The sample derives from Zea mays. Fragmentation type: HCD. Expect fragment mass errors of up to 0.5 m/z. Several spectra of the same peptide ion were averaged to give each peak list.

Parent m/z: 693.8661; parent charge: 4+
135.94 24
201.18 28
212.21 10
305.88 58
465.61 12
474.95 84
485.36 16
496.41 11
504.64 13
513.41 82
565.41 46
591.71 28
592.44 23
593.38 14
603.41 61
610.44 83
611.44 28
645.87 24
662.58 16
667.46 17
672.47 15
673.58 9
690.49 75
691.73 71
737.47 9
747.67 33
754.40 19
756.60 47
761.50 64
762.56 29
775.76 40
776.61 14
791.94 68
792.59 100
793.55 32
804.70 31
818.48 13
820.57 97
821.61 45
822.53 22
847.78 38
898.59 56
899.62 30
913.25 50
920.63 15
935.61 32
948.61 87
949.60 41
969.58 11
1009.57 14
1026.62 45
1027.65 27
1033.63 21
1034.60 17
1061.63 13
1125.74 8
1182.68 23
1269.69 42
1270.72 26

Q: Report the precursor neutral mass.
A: That works out to 2771.435 Da: (m/z − 1.00728) × 4.

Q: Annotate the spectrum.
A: b7 820.57; b8 948.61; b8^2 474.95; b5 610.44; b4 513.41; y6 690.49; y15^2 791.94; y7 761.50; y5 603.41; b5^2 305.88; y8 898.59; y17^2 913.25; y14^2 756.60; y9 1026.62; b7 isotope 821.61; y12 1269.69; b8 isotope 949.60; y8 isotope 899.62; y7 isotope 762.56; b5 isotope 611.44; y9 isotope 1027.65; y12 isotope 1270.72; y11 1182.68; b5-H2O 592.44; y21^3 754.40; a4 485.36; a8 920.63; y6-H2O 672.47; y9-NH3 1009.57; b9 1061.63; b4-NH3 496.41; y10 1125.74

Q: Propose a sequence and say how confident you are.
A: QRVEPPIQIEAEISGVQHASPSFPR
Reliability: firm

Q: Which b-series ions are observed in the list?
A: b4, b5, b7, b8 and b9.

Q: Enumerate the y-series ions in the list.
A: y5, y6, y7, y8, y9, y10, y11, y12, y14, y15, y17 and y21.